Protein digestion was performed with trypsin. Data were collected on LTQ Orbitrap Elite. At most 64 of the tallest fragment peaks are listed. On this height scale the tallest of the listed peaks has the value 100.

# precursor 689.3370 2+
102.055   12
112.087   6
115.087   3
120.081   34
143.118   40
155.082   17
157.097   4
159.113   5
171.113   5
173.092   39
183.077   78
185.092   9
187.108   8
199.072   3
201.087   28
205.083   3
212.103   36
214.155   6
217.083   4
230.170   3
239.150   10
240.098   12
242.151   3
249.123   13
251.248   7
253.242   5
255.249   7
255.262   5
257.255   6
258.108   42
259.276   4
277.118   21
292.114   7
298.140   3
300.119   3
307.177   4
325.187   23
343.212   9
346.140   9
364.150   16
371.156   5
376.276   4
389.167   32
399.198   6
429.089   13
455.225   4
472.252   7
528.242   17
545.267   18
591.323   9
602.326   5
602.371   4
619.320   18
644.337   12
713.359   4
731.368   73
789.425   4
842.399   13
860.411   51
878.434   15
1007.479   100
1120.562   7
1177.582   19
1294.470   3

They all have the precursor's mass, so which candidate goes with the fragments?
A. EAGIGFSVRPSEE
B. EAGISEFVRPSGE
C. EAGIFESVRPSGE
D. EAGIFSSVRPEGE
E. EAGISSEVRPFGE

Answer: C

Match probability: 99%
Peak assignments:
* 1007.48 = y9
* 183.08 = b2-H2O
* 731.37 = y7
* 860.41 = y8
* 258.11 = b3
* 143.12 = internal-GI-CO
* 173.09 = a2
* 120.08 = immonium F
* 389.17 = y4
* 201.09 = b2
* 277.12 = internal-FE
* 1177.58 = y11
* 545.27 = y5
* 528.24 = y5-NH3
* 364.15 = internal-FES
* 249.12 = internal-FE-CO
* 842.40 = y8-H2O
* 644.34 = y6
* 102.06 = a1
* 240.10 = b3-H2O
* 185.09 = internal-PS
* 346.14 = internal-FES-H2O
* 343.21 = internal-SVR
* 187.11 = internal-SV
* 1120.56 = y10
* 292.11 = y3
* 472.25 = internal-ESVR
* 112.09 = immonium R-NH3
* 171.11 = internal-GI
* 371.16 = y4-H2O
* 159.11 = internal-SV-CO
* 157.10 = internal-PS-CO
* 713.36 = y7-H2O
* 217.08 = internal-ES
* 242.15 = internal-AGI
* 199.07 = internal-ES-H2O
* 205.08 = y2